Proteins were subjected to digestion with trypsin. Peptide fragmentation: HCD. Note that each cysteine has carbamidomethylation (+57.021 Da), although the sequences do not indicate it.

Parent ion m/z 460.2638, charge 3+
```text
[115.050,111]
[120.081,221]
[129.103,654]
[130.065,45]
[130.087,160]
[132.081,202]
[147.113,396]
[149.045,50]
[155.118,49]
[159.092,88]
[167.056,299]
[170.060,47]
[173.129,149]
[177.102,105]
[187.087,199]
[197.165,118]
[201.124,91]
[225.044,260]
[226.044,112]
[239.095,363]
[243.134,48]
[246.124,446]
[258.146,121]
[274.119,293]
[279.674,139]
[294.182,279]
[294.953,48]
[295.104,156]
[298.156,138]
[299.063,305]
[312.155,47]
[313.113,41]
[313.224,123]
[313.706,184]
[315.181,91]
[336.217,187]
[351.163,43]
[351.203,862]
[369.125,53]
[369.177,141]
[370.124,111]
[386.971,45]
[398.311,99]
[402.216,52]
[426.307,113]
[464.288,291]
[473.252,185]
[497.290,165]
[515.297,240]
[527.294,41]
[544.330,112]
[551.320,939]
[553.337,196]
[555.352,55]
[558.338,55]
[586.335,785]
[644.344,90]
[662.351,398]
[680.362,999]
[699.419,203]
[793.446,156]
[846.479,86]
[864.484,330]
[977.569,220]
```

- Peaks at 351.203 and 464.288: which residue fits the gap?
  The gap equals 113.085 and corresponds to leucine or isoleucine (L/I), which has a residue mass of 113.084.

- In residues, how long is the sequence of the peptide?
  A total of 12 residues.

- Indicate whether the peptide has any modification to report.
  No reportable modification.

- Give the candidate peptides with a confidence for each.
  1. SWKIAIESLGFK (high, 99%)

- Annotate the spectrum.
  120.081: imm(F), 129.103: y1-H2O, 130.087: y1-NH3, 147.113: y1, 159.092: imm(W), 173.129: internal SL-CO, 201.124: internal SL, 243.134: internal IE, 246.124: a2, 258.146: internal SLG, 274.119: b2, 294.182: y2, 313.224: internal KIA, 315.181: internal WK, 351.203: y3, 402.216: b3, 426.307: internal KIAI, 464.288: y4, 497.290: b4-H2O, 515.297: b4, 544.330: y10-H2O²⁺, 551.320: y5, 553.337: y10²⁺, 558.338: a5, 586.335: b5, 662.351: y6-H2O, 680.362: y6, 699.419: b6, 793.446: y7, 846.479: y8-H2O, 864.484: y8, 977.569: y9

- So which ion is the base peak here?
  m/z 680.362 is identified as y6, representing the last 6 residues (ESLGFK), charge 1+.

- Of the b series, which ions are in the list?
  b2, b3, b4, b5 and b6.

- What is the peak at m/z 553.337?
  mz=553.337; ion=y10²⁺; description=the last 10 residues (KIAIESLGFK), charge 2+